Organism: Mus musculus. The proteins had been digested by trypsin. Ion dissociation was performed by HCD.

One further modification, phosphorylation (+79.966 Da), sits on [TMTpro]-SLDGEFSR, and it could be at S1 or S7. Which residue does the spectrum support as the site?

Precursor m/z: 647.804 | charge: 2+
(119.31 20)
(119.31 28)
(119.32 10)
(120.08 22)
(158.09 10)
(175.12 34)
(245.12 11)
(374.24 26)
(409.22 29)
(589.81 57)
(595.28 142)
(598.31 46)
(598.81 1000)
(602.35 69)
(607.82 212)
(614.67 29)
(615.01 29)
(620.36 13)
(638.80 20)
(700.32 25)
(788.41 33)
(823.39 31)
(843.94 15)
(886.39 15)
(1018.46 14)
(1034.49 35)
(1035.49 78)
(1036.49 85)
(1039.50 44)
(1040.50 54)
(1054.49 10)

The modification resides on S1; written in full, [TMTpro]-S[Phospho]LDGEFSR. Ion(s) y3+ at 409.22, y5+ at 595.28 and y7+ at 823.39: match for S1, no match for S7.

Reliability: 0.99
Fragment assignments: 120.08 imm F | 158.09 y1-NH3+ | 175.12 y1+ | 245.12 y2-NH3+ | 409.22 y3+ | 595.28 y5+ | 598.81 p-H3PO4++ | 602.35 b3-H3PO4+ | 638.80 p-H2O++ | 700.32 b3+ | 788.41 b5-H3PO4+ | 823.39 y7+ | 886.39 b5+